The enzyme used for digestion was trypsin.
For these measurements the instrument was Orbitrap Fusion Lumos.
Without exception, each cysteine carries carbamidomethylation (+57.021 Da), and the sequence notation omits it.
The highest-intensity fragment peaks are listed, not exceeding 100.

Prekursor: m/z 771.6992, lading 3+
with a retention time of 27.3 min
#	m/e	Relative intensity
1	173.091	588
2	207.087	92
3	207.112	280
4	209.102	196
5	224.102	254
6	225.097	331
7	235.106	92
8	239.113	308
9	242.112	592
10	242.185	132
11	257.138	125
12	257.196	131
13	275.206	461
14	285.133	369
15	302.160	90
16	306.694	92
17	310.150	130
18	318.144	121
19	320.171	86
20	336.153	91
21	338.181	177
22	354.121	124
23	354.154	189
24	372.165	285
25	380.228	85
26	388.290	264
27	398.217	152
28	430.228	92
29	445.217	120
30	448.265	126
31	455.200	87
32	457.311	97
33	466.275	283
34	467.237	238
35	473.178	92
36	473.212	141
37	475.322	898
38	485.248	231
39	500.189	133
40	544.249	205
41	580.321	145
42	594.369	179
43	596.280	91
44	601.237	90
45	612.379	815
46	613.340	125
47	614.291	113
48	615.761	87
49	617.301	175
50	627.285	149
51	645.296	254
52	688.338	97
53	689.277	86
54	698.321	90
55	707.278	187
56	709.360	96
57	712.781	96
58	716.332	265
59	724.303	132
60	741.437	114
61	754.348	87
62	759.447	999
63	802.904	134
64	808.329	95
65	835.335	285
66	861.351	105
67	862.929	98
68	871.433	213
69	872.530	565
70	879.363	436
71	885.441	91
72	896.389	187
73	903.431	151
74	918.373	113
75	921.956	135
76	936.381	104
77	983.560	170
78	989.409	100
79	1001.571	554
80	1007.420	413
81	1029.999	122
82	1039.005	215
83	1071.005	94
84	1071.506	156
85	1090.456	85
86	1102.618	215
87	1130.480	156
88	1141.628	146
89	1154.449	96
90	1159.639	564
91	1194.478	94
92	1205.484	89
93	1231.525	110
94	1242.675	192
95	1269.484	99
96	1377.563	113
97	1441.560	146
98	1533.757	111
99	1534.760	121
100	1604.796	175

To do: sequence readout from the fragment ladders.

The precursor, m/z 771.6992 with charge state 3+, has neutral mass 2312.076 Da.

The y series goes from the C-terminus, and its starting value is water plus a proton (19.018):
y2 275.206: +256.188 = possibly K + K
y3 388.290: +113.084 = L/I
y4 475.322: +87.032 = S
y5 612.379: +137.057 = H
y6 759.447: +147.068 = F
y7 872.530: +113.083 = L/I
y8 1001.571: +129.041 = E
y9 1102.618: +101.047 = T
y10 1159.639: +57.021 = G
Step from the last y ion to MH+: 1153.44 = residues not identified by this step

b-ion ladder, read starting at the N-terminus, from a single proton (1.007):
b2 173.091: +172.084 = maybe A + T; order not shown
b? 645.296: +472.205 = residues not identified by this step
b? 716.332: +71.036 = A
b? 879.363: +163.031 = M(+31.99)
b? 1007.420: +128.057 = Q
b? 1154.449: +147.029 = M(+15.99)
b? 1441.560: +287.111 = maybe T + W; order not shown

From these steps alone: {172.084}{472.205}AM[Dioxidation]QM[Oxidation]GTELFHSL{256.188}. L stands for leucine or isoleucine, which have the same mass.

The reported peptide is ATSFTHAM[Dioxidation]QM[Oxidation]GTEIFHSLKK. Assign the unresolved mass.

172.084 Da is AT, whose residues add up to 172.085.
472.205 Da is SFTH, whose residues add up to 472.207.
256.188 Da is KK, whose residues add up to 256.190.
Calculated mass 2312.093 Da; observed 2312.076 Da.

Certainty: 0.90
Annotated peaks: 173.091 [b2], 207.087 [internal HS-H2O], 207.112 [internal SF-CO], 209.102 [internal HA], 225.097 [internal HS], 235.106 [internal SF], 239.113 [internal TH], 242.112 [b3-H2O], 242.185 [internal LK], 257.138 [internal FH-CO], 257.196 [y2-H2O], 275.206 [y2], 285.133 [internal FH], 306.694 [y5^2], 310.150 [internal THA], 318.144 [internal TSF-H2O], 320.171 [internal HSL-H2O], 336.153 [internal TSF], 338.181 [internal HSL], 354.154 [internal FHS-H2O], 372.165 [internal FHS], 380.228 [y6^2], 388.290 [y3], 398.217 [internal IFH], 457.311 [y4-H2O], 466.275 [internal HSLK], 473.178 [internal THAM[Dioxidation]], 473.212 [internal SFTH], 475.322 [y4], 485.248 [internal IFHS], 500.189 [internal HAM[Dioxidation]Q], 580.321 [y10^2], 594.369 [y5-H2O], 612.379 [y5], 617.301 [a6], 627.285 [b6-H2O], 645.296 [b6], 688.338 [a7], 698.321 [b7-H2O], 709.360 [y12-NH3^2], 716.332 [b7], 741.437 [y6-H2O], 759.447 [y6], 861.351 [b8-H2O], 871.433 [y15-CH4SO^2], 872.530 [y7], 879.363 [b8], 903.431 [y15^2], 983.560 [y8-H2O], 989.409 [b9-H2O], 1001.571 [y8], 1007.420 [b9], 1039.005 [y18-CH4SO^2], 1071.005 [y18^2], 1071.506 [y18^2 M+1], 1090.456 [b10-CH4SO], 1102.618 [y9], 1141.628 [y10-H2O], 1154.449 [b10], 1159.639 [y10], 1242.675 [y11-CH4SO], 1377.563 [b13-CH4SO], 1441.560 [b13], 1533.757 [y13-CH4SO], 1534.760 [y13-CH4SO M+1], 1604.796 [y14-CH4SO]